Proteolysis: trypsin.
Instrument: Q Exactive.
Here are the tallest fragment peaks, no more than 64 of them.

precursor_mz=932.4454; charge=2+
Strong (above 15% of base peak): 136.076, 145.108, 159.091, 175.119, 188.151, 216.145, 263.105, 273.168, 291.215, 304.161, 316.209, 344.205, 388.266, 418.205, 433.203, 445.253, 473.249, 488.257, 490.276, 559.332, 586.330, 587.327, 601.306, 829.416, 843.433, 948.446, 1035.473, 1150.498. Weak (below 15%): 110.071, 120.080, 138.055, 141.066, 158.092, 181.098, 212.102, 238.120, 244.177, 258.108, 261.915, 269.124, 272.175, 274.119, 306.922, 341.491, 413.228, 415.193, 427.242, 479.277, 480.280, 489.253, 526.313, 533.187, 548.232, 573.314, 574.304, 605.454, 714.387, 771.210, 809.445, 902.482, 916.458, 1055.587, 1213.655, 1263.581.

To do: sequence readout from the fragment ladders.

Precursor: m/z 932.4454; charge: 2+; neutral mass: 1862.876 Da.

y ladder, read from the C-terminal end, beginning with water plus a proton (19.018):
y1 175.119: +156.101 = R
y2 304.161: +129.042 = E
y3 433.203: +129.042 = E
y4 548.232: +115.029 = D
y 948.446: +400.214 = an unresolved gap
y 1035.473: +87.027 = S
y 1150.498: +115.025 = D
y 1263.581: +113.083 = L/I
The last y ion falls 600.30 short of MH+, which corresponds to an unresolved gap

We read the b series from the N-terminus, starting from a proton (1.007):
b1 216.145: +215.138 = A with the terminal +144.10
b2 273.168: +57.023 = G
b3 344.205: +71.037 = A
b4 473.249: +129.044 = E
b5 601.306: +128.057 = Q
b6 714.387: +113.081 = L/I
b7 829.416: +115.029 = D
b8 916.458: +87.042 = S

From these steps alone: (+144.10)-AGAEQLDS[400.214]DEER. Each L may be isoleucine.

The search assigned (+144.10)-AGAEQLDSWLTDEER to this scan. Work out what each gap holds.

WLT accounts for the 400.214 gap (calc. 400.211).
Calculated mass 1862.877 Da; observed 1862.876 Da.

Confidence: 0.99
Peak assignments:
145.108	tag ion
158.092	y1-NH3
159.091	Imm-W
175.119	y1
188.151	a1
216.145	b1
258.108	int(EQ)
273.168	b2
274.119	int(SW)
304.161	y2
316.209	a3
344.205	b3
415.193	y3-H2O
433.203	y3
445.253	a4
473.249	b4
548.232	y4
573.314	a5
601.306	b5
714.387	b6
829.416	b7
916.458	b8
948.446	y7
1035.473	y8
1150.498	y9
1263.581	y10